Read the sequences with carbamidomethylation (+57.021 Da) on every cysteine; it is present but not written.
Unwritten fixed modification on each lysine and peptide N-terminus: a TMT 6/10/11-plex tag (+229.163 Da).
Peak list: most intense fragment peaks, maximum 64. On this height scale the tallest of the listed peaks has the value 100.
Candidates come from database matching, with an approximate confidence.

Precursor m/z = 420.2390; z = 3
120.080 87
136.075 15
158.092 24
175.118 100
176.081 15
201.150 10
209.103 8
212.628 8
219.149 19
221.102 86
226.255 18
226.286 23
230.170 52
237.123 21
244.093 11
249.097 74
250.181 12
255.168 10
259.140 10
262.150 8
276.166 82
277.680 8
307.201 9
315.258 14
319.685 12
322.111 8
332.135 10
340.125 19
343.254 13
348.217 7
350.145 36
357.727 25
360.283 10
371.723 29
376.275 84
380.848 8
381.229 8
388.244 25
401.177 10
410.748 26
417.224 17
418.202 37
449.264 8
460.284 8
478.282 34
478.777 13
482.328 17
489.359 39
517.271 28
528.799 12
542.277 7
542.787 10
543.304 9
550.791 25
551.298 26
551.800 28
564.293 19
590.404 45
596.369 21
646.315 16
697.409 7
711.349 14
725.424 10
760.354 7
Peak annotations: 158.092 -> y1-NH3, 175.118 -> y1, 230.170 -> whole tag, 250.181 -> b2(2+), 259.140 -> y4(2+), 307.201 -> b3(2+), 315.258 -> a1, 343.254 -> b1, 371.723 -> b4(2+), 401.177 -> y3-NH3, 418.202 -> y3, 478.282 -> b6(2+), 482.328 -> b2-NH3, 517.271 -> y4, 596.369 -> b3-NH3, 646.315 -> y5, 760.354 -> y6
Candidates, best first:
* LRNEVNER | 99%
Modified residues: only the fixed ones
Elemental formula: C49[13C]4H92N17[15N]O17
Theoretical neutral mass: 1257.6992 Da
Matched intensity: 29%
Backbone bonds with an ion: 7 of 7
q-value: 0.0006
Residues the ladder does not order: none

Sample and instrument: The sample was obtained from Homo sapiens. Sample details: strain: SaOS-2; material: osteosarcoma cells; tmt mix: MST4 overexpression and empty vector control, three replicates each. Enzyme: trypsin. MS/MS on Orbitrap Fusion, fragmentation by HCD.